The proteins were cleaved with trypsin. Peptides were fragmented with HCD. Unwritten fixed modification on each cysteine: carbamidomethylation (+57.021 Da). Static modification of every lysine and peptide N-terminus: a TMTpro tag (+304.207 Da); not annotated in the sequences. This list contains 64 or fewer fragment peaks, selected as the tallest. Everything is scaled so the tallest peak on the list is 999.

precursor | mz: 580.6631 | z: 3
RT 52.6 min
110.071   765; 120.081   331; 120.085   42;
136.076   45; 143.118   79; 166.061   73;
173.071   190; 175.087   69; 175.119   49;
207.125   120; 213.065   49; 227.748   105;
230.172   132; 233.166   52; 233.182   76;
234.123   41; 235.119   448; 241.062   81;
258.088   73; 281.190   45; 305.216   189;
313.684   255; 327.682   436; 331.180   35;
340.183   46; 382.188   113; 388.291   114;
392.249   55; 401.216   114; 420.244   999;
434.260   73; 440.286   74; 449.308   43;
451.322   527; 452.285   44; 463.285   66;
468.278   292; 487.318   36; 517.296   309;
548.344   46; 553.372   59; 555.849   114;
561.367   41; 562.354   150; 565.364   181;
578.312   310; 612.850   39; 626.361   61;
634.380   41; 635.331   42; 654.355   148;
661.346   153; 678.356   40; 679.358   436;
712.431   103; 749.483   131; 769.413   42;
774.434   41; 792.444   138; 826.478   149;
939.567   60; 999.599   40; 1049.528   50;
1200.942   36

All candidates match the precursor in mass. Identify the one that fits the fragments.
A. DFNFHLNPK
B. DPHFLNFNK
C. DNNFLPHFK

Option B.

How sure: 99%
Annotation: {"imm. H": 110.07, "imm. F": 120.08, "PH-CO internal": 207.13, "PH internal": 235.12, "intact tag": 305.22, "b3²⁺": 327.68, "PHF internal": 382.19, "a1": 392.25, "b4²⁺": 401.22, "b1": 420.24, "y1": 451.32, "b2": 517.30, "y2-NH3": 548.34, "y2": 565.36, "a3": 626.36, "b3": 654.36, "y3": 712.43, "y4": 826.48, "y5": 939.57}